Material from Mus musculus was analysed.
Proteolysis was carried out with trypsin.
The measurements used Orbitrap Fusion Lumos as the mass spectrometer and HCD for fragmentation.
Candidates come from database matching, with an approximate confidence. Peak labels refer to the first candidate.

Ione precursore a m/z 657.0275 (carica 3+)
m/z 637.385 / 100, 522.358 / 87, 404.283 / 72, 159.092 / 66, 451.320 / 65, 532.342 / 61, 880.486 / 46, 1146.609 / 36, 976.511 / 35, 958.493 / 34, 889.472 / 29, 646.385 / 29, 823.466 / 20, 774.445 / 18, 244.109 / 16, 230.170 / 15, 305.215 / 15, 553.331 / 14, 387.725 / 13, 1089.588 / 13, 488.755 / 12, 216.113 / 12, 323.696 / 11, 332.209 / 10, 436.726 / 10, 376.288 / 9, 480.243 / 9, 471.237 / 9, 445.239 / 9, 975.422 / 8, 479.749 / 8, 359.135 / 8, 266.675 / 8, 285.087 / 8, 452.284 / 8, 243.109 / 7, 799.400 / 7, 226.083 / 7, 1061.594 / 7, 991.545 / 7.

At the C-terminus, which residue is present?
Lysine, written K.

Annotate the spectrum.
159.092: W immonium
216.113: int(GW-CO)
243.109: int(QN)
244.109: int(GW)
305.215: cleaved tag
359.135: int(GWD)
376.288: a1
404.283: b1
451.320: y1
522.358: y2
532.342: b2
637.385: y3
646.385: b3
774.445: b4
823.466: y4
880.486: y5
889.472: b5
958.493: b6-H2O
976.511: b6
1061.594: a7
1089.588: b7
1146.609: b8

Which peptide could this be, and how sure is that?
[TMTpro]-VQNQDSLGWDAK[TMTpro] (firm)